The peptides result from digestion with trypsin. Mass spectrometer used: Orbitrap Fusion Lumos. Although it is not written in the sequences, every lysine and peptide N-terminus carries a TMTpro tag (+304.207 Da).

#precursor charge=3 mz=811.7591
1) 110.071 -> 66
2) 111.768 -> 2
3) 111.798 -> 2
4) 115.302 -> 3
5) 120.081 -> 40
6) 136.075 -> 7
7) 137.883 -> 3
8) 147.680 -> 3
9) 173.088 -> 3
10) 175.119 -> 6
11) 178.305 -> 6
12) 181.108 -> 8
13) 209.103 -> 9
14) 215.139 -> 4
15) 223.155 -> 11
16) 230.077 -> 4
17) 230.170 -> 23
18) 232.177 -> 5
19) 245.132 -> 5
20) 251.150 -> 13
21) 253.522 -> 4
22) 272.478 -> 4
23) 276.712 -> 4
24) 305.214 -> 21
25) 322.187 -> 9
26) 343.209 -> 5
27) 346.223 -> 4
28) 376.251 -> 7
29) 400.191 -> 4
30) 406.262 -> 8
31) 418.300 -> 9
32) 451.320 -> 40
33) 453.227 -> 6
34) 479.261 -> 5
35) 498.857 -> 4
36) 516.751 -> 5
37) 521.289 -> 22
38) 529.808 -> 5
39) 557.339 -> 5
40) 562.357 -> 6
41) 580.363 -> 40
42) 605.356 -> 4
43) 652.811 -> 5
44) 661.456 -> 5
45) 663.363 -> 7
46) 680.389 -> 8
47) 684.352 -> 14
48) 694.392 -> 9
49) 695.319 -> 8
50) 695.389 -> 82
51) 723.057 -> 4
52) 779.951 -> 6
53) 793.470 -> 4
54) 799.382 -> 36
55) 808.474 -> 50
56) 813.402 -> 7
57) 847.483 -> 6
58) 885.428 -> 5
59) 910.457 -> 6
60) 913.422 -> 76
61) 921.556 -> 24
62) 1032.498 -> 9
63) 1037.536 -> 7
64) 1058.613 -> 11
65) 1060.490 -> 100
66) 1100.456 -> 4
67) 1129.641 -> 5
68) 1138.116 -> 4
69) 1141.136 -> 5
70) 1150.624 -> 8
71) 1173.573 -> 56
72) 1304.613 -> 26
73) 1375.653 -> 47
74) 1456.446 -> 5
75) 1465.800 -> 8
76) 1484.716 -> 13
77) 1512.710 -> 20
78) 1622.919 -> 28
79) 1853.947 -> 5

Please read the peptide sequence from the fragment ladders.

Charge 3+ and m/z 811.7591 put the neutral mass of the precursor at 2432.255 Da.

y series | from C-terminus | start H2O + H+ (19.018):
y1 451.320: +432.302 = K(+304.21)
y2 580.363: +129.043 = E
y3 695.389: +115.026 = a gap consistent with D
y4 808.474: +113.085 = L/I
y5 921.556: +113.082 = L/I
y6 1058.613: +137.057 = H
Last y ion to MH+: 1374.65 = unidentified residues

The b ladder begins at 1.007 (a proton) and is read from the N-terminus:
b1 406.262: +405.255 = T with the terminal +304.21
b2 521.289: +115.027 = D
b3 684.352: +163.063 = Y
b4 799.382: +115.030 = D
b5 913.422: +114.040 = N
b6 1060.490: +147.068 = F
b7 1173.573: +113.083 = L/I
b8 1304.613: +131.040 = M
b9 1375.653: +71.040 = A
b10 1512.710: +137.057 = H

So far the sequence reads TDYDNFLMAHLL<gap 115.026>EK, with masses in place of the unread parts. Read L as L or I.

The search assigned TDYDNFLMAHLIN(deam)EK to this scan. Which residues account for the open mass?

115.026: N(deam), 115.027 by calculation
The peptide's calculated mass is 2432.254 Da.

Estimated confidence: very strong, 99%
Peak annotations: imm. H (110.071), imm. F (120.081), imm. Y (136.075), int AH-CO (181.108), int AH (209.103), int HL-CO (223.155), int DN (230.077), int LM (245.132), int HL (251.150), whole tag (305.214), int AHL (322.187), b1 (406.262), y1 (451.320), int LMAH (453.227), int HLIN(deam) (479.261), b2 (521.289), y6++ (529.808), y2-H2O (562.357), y2 (580.363), b3 (684.352), y3 (695.389), b4 (799.382), y4 (808.474), b11++ (813.402), a5 (885.428), b5 (913.422), y5 (921.556), a6 (1032.498), y6 (1058.613), b6 (1060.490), b7 (1173.573), b8 (1304.613), b9 (1375.653), a10 (1484.716), b10 (1512.710)